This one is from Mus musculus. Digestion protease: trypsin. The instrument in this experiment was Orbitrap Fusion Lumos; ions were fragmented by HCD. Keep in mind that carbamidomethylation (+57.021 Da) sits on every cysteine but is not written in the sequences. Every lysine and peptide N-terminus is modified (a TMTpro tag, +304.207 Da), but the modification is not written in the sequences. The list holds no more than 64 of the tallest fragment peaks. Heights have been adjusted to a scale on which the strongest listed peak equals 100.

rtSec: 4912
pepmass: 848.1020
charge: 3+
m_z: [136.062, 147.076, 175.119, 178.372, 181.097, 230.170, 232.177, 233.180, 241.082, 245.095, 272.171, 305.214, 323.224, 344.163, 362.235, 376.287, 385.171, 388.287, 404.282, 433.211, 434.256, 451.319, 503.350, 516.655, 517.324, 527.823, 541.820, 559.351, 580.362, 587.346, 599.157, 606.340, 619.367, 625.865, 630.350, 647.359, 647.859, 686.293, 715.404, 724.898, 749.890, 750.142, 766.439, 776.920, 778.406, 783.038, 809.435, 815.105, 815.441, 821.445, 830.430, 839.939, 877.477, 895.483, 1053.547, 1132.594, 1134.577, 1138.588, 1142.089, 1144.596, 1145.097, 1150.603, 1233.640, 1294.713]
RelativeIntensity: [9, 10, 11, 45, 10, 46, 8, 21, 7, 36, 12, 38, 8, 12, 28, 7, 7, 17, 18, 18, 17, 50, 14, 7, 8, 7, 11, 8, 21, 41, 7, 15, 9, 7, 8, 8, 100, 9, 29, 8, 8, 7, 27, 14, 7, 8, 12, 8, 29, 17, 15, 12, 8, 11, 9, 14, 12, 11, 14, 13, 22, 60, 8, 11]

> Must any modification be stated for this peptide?
Yes, it bears phosphorylation on T6.

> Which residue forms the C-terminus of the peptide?
K, lysine.

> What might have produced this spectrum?
ESKEET(+79.97)PGTEWEK, 0.99

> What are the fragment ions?
305.21 [whole tag], 385.17 [PGTE internal], 434.26 [b1], 451.32 [y1], 541.82 [b4++], 580.36 [y2], 606.34 [b5++], 647.86 [b6-H3PO4++], 724.90 [b8-H3PO4++], 766.44 [y3], 815.44 [precursor-H3PO4+++], 839.94 [b10-H3PO4++], 877.48 [y4-H2O], 895.48 [y4], 1053.55 [y6], 1132.59 [y7-H2O], 1150.60 [y7], 1233.64 [y8-H3PO4], 1294.71 [b6-H3PO4]

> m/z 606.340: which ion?
m/z 606.340 is labelled b5++, which refers to the first 5 residues (ESKEE), charge 2+.

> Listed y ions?
y1, y2, y3, y4, y6 and y7.